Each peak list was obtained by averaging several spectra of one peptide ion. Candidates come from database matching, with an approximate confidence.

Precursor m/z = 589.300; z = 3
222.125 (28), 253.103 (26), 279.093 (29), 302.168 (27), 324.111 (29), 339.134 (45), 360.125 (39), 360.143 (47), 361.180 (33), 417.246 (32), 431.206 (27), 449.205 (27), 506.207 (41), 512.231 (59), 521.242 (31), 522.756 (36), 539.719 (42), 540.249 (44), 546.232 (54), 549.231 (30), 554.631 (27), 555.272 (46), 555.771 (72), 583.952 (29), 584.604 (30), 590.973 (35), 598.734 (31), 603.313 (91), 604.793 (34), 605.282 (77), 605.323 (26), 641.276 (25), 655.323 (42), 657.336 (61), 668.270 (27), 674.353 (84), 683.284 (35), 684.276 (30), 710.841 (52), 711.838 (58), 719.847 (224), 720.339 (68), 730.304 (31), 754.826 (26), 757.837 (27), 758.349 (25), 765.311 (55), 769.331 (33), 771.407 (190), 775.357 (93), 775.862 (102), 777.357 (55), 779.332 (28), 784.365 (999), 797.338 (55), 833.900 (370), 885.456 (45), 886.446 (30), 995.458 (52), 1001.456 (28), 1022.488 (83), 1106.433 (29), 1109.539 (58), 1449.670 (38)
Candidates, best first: {"VVEETVSHNPAWQAAK": 0.99}
Molecular formula: C78H120N22O25 | Calculated monoisotopic mass: 1764.8795 Da | Backbone bonds with an ion: 12 of 15 | Order not shown by the fragments: Q13-K16
Explained peaks: [(302.168, "y5++"), (339.134, "SHN internal"), (417.246, "y4"), (540.249, "b5-H2O"), (555.272, "y10++"), (603.313, "y5"), (604.793, "y11++"), (655.323, "y12++"), (657.336, "b6"), (674.353, "y6"), (710.841, "y13-H2O++"), (719.847, "y13++"), (720.339, "y13++ isotope"), (771.407, "y7"), (775.357, "y14-H2O++"), (775.862, "y14-NH3++"), (784.365, "y14++"), (833.900, "y15++"), (885.456, "y8"), (886.446, "y8 isotope"), (995.458, "b9"), (1022.488, "y9"), (1109.539, "y10")]

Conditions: The specimen is from Zea mays. Frag. method: CID.